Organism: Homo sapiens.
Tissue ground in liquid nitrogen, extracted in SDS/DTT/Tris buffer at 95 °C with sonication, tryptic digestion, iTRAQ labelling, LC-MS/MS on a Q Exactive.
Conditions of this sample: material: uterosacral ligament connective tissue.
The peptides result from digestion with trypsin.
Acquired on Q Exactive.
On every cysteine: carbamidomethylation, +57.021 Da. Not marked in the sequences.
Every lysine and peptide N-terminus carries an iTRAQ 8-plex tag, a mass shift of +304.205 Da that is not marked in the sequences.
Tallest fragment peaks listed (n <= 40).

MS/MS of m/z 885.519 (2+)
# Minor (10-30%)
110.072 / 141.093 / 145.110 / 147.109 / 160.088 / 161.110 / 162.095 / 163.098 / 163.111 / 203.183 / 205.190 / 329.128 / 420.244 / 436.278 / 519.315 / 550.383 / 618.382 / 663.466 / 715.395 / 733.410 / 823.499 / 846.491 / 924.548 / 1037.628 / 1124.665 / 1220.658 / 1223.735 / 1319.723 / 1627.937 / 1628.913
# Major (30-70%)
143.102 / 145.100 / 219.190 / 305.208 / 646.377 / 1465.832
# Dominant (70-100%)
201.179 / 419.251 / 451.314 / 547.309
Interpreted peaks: 419.251 = b1, 451.314 = y1, 519.315 = y6(2+), 547.309 = b2, 550.383 = y2, 618.382 = a3, 646.377 = b3, 663.466 = y3, 715.395 = b4-H2O, 733.410 = b4, 823.499 = y4, 846.491 = b5, 924.548 = y5, 1037.628 = y6, 1124.665 = y7, 1220.658 = b8, 1223.735 = y8, 1319.723 = b9
Sequence: NQVSLTCLVK, 0.99
Molecular formula: C63[13C]14H136N20[15N]2O22S
Theoretical neutral mass: 1769.0331 Da
Share of listed intensity explained: 48%
Bonds covered: 9 of 9
Residues whose order the peaks leave open: none